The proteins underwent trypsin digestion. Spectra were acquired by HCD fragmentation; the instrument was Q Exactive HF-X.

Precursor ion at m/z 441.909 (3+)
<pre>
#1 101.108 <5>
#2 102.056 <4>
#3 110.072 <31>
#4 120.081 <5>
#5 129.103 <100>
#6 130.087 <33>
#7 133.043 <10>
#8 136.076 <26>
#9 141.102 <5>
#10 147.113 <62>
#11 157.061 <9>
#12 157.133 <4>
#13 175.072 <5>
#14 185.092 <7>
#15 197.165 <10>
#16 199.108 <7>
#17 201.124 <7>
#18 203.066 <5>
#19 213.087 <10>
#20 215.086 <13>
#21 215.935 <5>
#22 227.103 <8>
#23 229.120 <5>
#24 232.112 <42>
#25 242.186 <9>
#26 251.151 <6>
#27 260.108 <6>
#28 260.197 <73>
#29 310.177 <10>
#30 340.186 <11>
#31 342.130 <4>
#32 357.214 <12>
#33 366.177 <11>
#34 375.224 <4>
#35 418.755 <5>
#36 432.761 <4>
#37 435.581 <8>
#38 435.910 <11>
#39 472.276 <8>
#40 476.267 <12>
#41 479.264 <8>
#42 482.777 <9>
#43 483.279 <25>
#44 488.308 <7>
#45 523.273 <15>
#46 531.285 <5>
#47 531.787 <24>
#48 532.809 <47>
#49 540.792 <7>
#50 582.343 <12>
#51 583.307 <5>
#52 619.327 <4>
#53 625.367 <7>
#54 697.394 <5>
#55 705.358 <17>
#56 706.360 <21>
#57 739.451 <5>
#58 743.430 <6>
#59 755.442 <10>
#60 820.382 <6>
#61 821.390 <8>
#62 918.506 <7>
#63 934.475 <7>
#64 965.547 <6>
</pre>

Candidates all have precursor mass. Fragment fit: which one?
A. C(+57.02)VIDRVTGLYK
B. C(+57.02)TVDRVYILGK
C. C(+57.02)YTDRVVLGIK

Choice A (C(+57.02)VIDRVTGLYK).

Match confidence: 99%
Ion assignments: 101.108 = imm K, 129.103 = y1-H2O, 130.087 = y1-NH3, 133.043 = a1, 136.076 = imm Y, 147.113 = y1, 232.112 = a2, 260.108 = b2, 310.177 = y2, 418.755 = y7++, 435.910 = prec-H2O+++, 476.267 = y8++, 532.809 = y9++, 582.343 = y10++
Probable co-eluting peptide: KLDPELHLDIK/3 at m/z 440.92, with 242.186 = b2, 260.197 = y2, 357.214 = b3, 375.224 = y3, 488.308 = y4, 583.307 = b5, 625.367 = y5